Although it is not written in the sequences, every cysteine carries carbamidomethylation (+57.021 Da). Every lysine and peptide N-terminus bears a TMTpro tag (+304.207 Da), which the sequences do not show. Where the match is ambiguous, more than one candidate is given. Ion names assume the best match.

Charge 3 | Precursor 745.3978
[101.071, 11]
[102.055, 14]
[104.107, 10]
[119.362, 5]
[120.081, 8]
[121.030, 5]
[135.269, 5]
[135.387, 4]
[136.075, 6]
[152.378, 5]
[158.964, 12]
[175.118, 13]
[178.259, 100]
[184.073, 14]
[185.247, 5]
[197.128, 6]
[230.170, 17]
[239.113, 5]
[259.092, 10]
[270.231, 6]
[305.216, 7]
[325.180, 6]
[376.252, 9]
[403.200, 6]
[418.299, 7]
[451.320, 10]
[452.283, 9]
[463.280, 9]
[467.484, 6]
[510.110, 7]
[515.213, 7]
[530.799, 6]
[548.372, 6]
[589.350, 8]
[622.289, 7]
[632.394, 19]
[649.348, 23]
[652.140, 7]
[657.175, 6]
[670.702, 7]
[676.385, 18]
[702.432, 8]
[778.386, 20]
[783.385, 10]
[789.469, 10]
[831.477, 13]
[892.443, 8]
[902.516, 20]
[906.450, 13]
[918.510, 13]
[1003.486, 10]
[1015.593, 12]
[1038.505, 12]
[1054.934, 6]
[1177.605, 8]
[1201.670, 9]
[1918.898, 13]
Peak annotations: 175.12 (y1 +R) | 589.35 (y5) | 702.43 (y6 +L) | 831.48 (y7 +E) | 902.52 (y8 +A) | 1015.59 (y9 +L) | 376.25 (b1 +A) | 463.28 (b2 +S) | 649.35 (b4 +GE) | 778.39 (b5 +E) | 906.45 (b6 +Q) | 515.21 (internal EEQQ) | 101.07 (Q immonium) | 102.06 (E immonium) | 305.22 (tag ion)
What it could be:
1) ASGEEQQGQLAELMALVR, probability 99%
Formula: C88[13C]7H161N25[15N]2O32S | Precursor error: +0.8 ppm | Neutral mass: 2233.172 Da | Residues the ladder does not order: G3-E4, Q7-Q9, M14-V17

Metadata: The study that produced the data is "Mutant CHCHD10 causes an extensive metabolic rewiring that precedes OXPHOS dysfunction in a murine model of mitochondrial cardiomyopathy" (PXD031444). The analysed material came from Mus musculus. The enzyme used for digestion was trypsin. Data were collected with HCD fragmentation on Orbitrap Fusion Lumos.